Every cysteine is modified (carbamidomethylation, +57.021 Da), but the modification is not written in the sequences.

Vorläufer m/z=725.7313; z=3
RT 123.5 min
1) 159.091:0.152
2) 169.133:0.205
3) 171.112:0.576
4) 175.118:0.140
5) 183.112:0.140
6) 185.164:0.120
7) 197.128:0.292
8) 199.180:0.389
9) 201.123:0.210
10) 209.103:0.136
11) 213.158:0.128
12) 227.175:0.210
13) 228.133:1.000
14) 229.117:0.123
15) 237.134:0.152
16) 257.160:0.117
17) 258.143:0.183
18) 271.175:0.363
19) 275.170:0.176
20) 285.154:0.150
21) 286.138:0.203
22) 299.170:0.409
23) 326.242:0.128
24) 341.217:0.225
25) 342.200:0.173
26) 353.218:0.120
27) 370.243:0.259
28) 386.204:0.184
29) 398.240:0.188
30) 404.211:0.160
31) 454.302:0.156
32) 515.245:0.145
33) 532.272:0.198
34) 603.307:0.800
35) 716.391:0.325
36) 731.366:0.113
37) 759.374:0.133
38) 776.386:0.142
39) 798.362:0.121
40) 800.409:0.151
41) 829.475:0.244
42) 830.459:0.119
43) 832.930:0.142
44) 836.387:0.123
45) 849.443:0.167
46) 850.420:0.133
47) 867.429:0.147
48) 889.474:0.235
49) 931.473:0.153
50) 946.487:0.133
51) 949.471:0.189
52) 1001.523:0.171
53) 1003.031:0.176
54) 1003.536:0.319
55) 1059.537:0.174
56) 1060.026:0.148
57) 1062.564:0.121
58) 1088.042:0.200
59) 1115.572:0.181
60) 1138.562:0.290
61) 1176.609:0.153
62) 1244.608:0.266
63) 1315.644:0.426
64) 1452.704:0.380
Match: GLGAVILVHAENGDLIAQEQK, 0.99
Formula: C95H159N27O31
Intensity explained: 71%
Backbone bonds with an ion: 17 of 20
Protein: Dihydropyrimidinase-related protein 1 (Crmp1, P97427)
Organism: Mus musculus
What each peak is:
1) 159.091:0.152 = none
2) 169.133:0.205 = none
3) 171.112:0.576 = b2
4) 175.118:0.140 = none
5) 183.112:0.140 = none
6) 185.164:0.120 = int. VI-CO
7) 197.128:0.292 = none
8) 199.180:0.389 = int. IL-CO
9) 201.123:0.210 = int. DL-CO
10) 209.103:0.136 = int. HA
11) 213.158:0.128 = int. VI
12) 227.175:0.210 = int. IL
13) 228.133:1.000 = b3
14) 229.117:0.123 = int. DL
15) 237.134:0.152 = int. VH
16) 257.160:0.117 = y2-H2O
17) 258.143:0.183 = y2-NH3
18) 271.175:0.363 = a4
19) 275.170:0.176 = y2
20) 285.154:0.150 = none
21) 286.138:0.203 = int. GDL
22) 299.170:0.409 = b4
23) 326.242:0.128 = int. VIL
24) 341.217:0.225 = int. LGAV
25) 342.200:0.173 = int. DLI
26) 353.218:0.120 = none
27) 370.243:0.259 = a5
28) 386.204:0.184 = y3-H2O
29) 398.240:0.188 = b5
30) 404.211:0.160 = y3
31) 454.302:0.156 = none
32) 515.245:0.145 = y4-NH3
33) 532.272:0.198 = y4
34) 603.307:0.800 = y5
35) 716.391:0.325 = y6
36) 731.366:0.113 = none
37) 759.374:0.133 = none
38) 776.386:0.142 = y14^2+
39) 798.362:0.121 = none
40) 800.409:0.151 = none
41) 829.475:0.244 = y7
42) 830.459:0.119 = none
43) 832.930:0.142 = y15^2+
44) 836.387:0.123 = none
45) 849.443:0.167 = none
46) 850.420:0.133 = none
47) 867.429:0.147 = none
48) 889.474:0.235 = y16^2+
49) 931.473:0.153 = none
50) 946.487:0.133 = none
51) 949.471:0.189 = none
52) 1001.523:0.171 = y9
53) 1003.031:0.176 = y19^2+
54) 1003.536:0.319 = y19^2+ 13C
55) 1059.537:0.174 = none
56) 1060.026:0.148 = none
57) 1062.564:0.121 = none
58) 1088.042:0.200 = none
59) 1115.572:0.181 = y10
60) 1138.562:0.290 = none
61) 1176.609:0.153 = none
62) 1244.608:0.266 = y11
63) 1315.644:0.426 = y12
64) 1452.704:0.380 = y13

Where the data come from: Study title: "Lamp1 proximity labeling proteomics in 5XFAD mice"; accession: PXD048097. The sample was sourced from Mus musculus. Sample conditions: treatment: proximity labeling with Lamp1 bait. The proteins underwent trypsin digestion. Note that the data were acquired on Q Exactive with HCD fragmentation.